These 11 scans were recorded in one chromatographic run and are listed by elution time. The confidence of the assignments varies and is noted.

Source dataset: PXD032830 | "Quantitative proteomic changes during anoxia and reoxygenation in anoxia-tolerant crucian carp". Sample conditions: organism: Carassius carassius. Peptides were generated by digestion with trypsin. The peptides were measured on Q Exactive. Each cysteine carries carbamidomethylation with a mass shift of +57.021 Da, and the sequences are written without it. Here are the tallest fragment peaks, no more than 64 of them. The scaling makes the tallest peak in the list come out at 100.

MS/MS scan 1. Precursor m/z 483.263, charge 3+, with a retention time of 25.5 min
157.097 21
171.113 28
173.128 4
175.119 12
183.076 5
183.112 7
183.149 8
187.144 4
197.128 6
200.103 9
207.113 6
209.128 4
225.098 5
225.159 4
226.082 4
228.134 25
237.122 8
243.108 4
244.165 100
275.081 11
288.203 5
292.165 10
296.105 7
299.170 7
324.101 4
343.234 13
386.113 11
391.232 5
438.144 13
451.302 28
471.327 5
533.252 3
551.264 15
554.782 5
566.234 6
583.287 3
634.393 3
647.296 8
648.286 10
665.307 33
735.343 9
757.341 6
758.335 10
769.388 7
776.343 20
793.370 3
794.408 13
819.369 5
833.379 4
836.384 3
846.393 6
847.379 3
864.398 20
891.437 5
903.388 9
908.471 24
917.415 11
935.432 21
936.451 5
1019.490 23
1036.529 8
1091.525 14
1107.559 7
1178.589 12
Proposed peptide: IGVAAQNCYKVPK [confident]
Fragment matches:
  244.17 y2
  343.23 y3
  471.33 y4
  634.39 y5
  794.41 y6
  908.47 y7
  1036.53 y8
  1107.56 y9
  1178.59 y10
  171.11 b2
  891.44 y7-NH3
  1019.49 y8-NH3
  228.13 GVA internal
  299.17 GVAA internal
  391.23 YKV internal
  438.14 NCY internal
  551.26 CYKV internal
  566.23 NCYK internal

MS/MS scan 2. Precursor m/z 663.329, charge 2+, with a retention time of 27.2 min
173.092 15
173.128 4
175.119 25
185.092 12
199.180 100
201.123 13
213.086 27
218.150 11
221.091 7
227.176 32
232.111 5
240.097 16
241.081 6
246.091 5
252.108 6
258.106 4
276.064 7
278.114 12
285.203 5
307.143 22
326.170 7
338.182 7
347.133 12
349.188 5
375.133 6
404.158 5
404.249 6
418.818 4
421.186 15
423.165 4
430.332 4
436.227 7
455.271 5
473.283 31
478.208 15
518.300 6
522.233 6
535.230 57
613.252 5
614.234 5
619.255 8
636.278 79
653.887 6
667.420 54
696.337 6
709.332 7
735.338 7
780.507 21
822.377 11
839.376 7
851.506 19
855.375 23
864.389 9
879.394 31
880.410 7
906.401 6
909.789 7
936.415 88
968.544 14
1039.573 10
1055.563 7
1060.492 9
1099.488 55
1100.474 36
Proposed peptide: IIYGGSVTGGNCK [confident]
Fragment matches:
  307.14 y2
  421.19 y3
  478.21 y4
  535.23 y5
  636.28 y6
  735.34 y7
  822.38 y8
  879.39 y9
  936.42 y10
  1099.49 y11
  227.18 b2
  404.16 y3-NH3
  619.26 y6-NH3
  199.18 a2
  173.13 VT-CO internal
  201.12 VT internal
  221.09 YG internal
  278.11 YGG internal

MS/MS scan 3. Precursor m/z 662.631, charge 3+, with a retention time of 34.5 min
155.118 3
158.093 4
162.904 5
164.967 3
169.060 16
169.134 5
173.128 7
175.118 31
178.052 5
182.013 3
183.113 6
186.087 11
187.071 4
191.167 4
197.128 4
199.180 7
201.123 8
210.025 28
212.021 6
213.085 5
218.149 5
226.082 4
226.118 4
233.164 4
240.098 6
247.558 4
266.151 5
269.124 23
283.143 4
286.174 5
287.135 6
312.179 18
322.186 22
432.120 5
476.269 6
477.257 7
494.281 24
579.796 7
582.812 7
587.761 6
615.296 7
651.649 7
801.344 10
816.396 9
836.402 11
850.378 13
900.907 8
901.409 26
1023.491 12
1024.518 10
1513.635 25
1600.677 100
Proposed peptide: GQTVSGECQGEMLDYRR [probable]
Fragment matches:
  175.12 y1
  494.28 y3
  1513.64 y12
  1600.68 y13
  850.38 y14++
  900.91 y15++
  186.09 b2
  287.14 b3
  476.27 y3-H2O
  477.26 y3-NH3
  836.40 y6-NH3
  169.06 b2-NH3
  269.12 b3-H2O
  158.09 a2
  173.13 TV-CO internal
  183.11 TV-H2O internal
  187.07 GE internal
  201.12 TV internal

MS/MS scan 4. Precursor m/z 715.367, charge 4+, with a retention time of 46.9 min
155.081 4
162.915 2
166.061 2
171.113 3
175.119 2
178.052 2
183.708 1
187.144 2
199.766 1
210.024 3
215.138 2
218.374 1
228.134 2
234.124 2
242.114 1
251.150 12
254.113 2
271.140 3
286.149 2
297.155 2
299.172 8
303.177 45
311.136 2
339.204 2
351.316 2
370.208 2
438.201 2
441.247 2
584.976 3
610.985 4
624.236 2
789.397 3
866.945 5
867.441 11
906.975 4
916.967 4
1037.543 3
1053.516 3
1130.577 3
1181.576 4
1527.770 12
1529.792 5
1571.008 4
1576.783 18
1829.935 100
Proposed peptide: AVQAAASSTLEPGVSSVEIKREETDQR [probable]
Fragment matches:
  175.12 y1
  303.18 y2
  1576.78 y13
  866.95 y15++
  1829.94 y16
  1130.58 y20++
  171.11 b2
  299.17 b3
  370.21 b4
  441.25 b5
  286.15 y2-NH3
  155.08 PG internal
  187.14 TL-CO internal
  215.14 TL internal
  228.13 VQ internal
  271.14 QAA internal

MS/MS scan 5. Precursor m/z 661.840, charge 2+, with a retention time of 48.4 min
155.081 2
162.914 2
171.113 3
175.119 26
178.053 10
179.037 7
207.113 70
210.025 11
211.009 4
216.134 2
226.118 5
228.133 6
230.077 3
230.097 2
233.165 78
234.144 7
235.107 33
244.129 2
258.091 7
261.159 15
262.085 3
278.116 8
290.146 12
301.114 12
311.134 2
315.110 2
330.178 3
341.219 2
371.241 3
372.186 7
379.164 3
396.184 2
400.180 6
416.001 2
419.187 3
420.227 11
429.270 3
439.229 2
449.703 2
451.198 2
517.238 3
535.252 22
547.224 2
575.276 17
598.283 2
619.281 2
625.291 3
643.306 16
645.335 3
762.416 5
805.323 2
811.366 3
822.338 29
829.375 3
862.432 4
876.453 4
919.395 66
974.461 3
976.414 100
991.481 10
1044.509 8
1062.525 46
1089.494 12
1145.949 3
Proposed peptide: FIADNVKDWSK [confident]
Fragment matches:
  234.14 y2
  420.23 y3
  535.25 y4
  762.42 y6
  876.45 y7
  991.48 y8
  1062.53 y9
  261.16 b2
  216.13 y2-H2O
  517.24 y4-H2O
  645.34 y5-H2O
  974.46 y8-NH3
  1044.51 y9-H2O
  643.31 b6-NH3
  233.17 a2
  301.11 ADN internal
  400.18 ADNV internal

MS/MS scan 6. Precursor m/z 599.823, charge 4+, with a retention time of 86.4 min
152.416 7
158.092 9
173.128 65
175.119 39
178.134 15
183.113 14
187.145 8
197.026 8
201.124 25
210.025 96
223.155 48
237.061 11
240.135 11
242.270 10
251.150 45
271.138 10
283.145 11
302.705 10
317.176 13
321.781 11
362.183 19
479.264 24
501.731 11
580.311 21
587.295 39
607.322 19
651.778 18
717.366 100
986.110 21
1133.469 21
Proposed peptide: HIEVQILGDKYGNVIHLYER [probable]
Fragment matches:
  175.12 y1
  580.31 y4
  717.37 y5
  251.15 b2
  479.26 b4
  240.14 b4++
  607.32 b5
  158.09 y1-NH3
  362.18 b3-H2O
  223.16 a2

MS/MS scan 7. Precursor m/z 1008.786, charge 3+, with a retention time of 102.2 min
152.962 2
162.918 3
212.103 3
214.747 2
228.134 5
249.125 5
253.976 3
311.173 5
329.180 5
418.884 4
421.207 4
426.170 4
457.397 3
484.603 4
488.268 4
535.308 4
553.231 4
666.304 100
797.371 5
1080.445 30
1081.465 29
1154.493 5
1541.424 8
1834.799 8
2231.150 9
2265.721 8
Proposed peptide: VQTFYDGQPSSPAGVCHIPMADPFCSR [possible]
Fragment matches:
  666.30 y5
  1080.45 y9
  228.13 b2
  329.18 b3
  311.17 b3-H2O
  249.13 TF internal

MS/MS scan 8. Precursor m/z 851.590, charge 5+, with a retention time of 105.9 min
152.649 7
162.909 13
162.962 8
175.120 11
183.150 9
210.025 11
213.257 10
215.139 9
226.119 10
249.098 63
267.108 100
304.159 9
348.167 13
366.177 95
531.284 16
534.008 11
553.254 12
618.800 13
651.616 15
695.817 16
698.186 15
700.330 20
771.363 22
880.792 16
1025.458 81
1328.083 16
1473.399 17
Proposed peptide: EHVPEDSRPATGNPLPPQIFNEDRYCGNYEAFFCAR [possible]
Fragment matches:
  175.12 y1
  553.25 y4
  700.33 y5
  771.36 y6
  267.11 b2
  366.18 b3
  695.82 b13++
  249.10 b2-H2O
  348.17 b3-H2O
  226.12 PQ internal

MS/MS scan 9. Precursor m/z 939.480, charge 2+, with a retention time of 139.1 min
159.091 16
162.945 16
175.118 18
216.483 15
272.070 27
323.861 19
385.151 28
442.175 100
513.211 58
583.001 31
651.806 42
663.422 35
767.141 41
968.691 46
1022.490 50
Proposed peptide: (pyro)-QCIGAMTIEIDFLQKK [probable]
Fragment matches:
  663.42 y5
  272.07 b2
  385.15 b3
  442.18 b4
  513.21 b5

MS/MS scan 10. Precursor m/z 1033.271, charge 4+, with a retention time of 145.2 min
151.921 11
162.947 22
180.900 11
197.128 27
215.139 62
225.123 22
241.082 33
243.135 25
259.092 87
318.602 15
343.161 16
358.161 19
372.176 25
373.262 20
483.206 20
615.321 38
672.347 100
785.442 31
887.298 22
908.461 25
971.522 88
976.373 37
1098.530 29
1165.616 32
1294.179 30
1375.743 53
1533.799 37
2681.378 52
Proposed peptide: ELEEVQGSLQDVCLDLLHATAFQGTPLGHSVLGPSANAR [possible]
Fragment matches:
  615.32 y6
  672.35 y7
  785.44 y8
  971.52 y10
  1165.62 y12
  1375.74 y14
  1533.80 y16
  243.14 b2
  372.18 b3
  225.12 b2-H2O
  483.21 b4-H2O
  215.14 a2
  241.08 EE-H2O internal
  259.09 EE internal
  343.16 QDV internal
  358.16 EEV internal

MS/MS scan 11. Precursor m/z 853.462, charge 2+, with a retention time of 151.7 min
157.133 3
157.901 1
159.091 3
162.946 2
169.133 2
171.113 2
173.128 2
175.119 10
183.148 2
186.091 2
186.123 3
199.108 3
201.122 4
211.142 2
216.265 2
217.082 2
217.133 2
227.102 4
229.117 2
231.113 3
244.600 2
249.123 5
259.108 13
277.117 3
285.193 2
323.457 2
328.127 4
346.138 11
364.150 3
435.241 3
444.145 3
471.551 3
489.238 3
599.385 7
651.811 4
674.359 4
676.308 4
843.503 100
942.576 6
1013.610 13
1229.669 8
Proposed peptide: EFSITDAVPFPITLR [confident]
Fragment matches:
  175.12 y1
  599.39 y5
  843.50 y7
  942.58 y8
  1013.61 y9
  1229.67 y11
  277.12 b2
  364.15 b3
  259.11 b2-H2O
  346.14 b3-H2O
  249.12 a2
  171.11 AV internal
  173.13 SI-CO internal
  183.15 PI-CO internal
  201.12 SI internal
  211.14 PI internal
  217.08 TD internal